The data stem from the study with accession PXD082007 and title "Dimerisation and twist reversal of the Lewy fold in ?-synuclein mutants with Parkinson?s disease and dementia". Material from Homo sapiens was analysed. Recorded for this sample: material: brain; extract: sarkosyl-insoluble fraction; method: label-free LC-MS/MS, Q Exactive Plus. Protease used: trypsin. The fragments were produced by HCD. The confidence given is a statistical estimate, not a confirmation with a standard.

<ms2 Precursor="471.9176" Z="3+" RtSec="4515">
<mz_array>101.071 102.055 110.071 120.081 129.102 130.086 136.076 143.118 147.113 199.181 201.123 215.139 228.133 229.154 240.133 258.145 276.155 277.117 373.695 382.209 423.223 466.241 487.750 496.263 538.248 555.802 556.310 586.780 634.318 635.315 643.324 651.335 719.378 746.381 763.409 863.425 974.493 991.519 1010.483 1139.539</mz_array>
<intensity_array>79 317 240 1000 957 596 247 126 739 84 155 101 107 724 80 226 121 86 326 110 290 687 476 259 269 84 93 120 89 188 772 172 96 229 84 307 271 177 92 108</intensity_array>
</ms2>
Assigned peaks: y1 +K (147.113), y2 +E (276.155), y3 +F (423.223), y4 +D (538.248), y5 +L (651.335), y9++ (586.780), y10++ +L (643.324), b6 (763.409), b6++ (382.209), b8 +LD (991.519), b8++ (496.263), b10++ +FE (634.318), y1-H2O (129.102), y1-NH3 (130.086), y2-H2O (258.145), b6-NH3 (746.381), b6-NH3++ (373.695), b8-NH3 (974.493), b8-NH3++ (487.750), precursor-NH3+++ (466.241), internal-FE (277.117), Imm-E (102.055), Imm-F (120.081), Imm-Y (136.076)
Plausible peptides:
  KLRYSDLDFEK (99%)
Modifications: none | Elemental formula: C64H100N16O20 | Calculated mass: 1412.7300 Da | Intensity explained: 76% | Cleavages seen: 7 of 10 | Measured neutral mass: 1412.731 Da | Residues whose order the peaks leave open: R3-D6